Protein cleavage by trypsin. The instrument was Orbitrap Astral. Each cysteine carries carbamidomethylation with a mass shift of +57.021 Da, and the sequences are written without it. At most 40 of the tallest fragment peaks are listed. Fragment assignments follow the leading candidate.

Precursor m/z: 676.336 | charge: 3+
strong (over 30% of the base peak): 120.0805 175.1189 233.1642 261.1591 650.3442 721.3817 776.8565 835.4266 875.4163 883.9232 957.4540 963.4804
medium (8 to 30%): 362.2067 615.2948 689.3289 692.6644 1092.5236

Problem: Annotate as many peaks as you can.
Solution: y1+ at 175.1189, y6+ at 650.3442, y7+ at 721.3817, y8+ at 835.4266, y9+ at 963.4804, y10+ at 1092.5236, y11++ at 615.2948, y14++ at 776.8565, y16++ at 883.9232, y17++ at 957.4540, b2+ at 261.1591, b3+ at 362.2067, b12++ at 689.3289, y16-NH3++ at 875.4163, a2+ at 233.1642, Imm-F at 120.0805

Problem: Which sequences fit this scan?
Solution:
  IFTLHADHEQNASTSTVR: near certain

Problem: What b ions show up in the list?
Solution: b2, b3 and b12.

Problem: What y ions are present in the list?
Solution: y1, y6, y7, y8, y9, y10, y11, y14, y16 and y17.